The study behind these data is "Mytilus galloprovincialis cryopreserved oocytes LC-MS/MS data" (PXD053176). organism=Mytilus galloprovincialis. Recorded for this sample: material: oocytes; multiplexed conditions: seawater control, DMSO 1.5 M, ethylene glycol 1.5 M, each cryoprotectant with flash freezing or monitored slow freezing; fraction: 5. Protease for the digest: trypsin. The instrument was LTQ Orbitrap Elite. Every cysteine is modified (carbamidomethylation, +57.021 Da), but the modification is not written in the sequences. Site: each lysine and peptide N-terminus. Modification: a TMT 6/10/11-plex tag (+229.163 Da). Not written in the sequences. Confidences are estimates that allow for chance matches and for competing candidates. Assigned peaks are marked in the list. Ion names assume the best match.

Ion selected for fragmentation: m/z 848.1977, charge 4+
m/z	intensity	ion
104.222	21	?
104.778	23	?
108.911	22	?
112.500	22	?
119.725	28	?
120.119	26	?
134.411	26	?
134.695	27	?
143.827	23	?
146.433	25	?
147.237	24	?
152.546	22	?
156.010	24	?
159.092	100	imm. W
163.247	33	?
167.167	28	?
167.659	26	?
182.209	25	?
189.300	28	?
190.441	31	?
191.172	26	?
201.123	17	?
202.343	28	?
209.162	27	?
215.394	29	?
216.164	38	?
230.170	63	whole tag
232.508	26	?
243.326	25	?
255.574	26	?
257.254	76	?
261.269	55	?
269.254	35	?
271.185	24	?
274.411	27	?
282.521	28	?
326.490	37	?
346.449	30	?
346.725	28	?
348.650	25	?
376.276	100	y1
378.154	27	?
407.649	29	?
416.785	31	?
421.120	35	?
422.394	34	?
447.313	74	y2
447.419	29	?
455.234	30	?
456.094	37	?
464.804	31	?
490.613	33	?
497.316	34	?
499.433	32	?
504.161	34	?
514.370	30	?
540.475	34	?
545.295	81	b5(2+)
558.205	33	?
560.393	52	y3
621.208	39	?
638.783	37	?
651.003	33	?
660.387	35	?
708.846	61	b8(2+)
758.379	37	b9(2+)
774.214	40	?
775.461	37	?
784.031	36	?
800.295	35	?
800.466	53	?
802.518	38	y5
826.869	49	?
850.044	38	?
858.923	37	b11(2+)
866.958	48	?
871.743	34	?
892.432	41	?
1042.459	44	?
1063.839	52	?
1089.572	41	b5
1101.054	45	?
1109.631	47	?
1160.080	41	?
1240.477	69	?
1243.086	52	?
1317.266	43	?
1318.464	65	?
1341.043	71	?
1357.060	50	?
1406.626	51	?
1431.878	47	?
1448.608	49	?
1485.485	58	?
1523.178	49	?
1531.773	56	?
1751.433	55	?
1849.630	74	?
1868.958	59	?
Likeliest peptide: EKEEDPDDVSNLQLAWEMLELAK, very likely, 90%
Modified residues: only the fixed ones
Chemical formula: C141[13C]12H244N31[15N]3O49S
Calculated mass: 3388.7681 Da
Error: -1.9 ppm
Bonds covered: 8 of 22
Organism: Mytilus galloprovincialis
Neutral mass: 3388.762 Da
Order taken from the database: E1-D5, P6-D8, S10-N11, L12-M18, L19-E20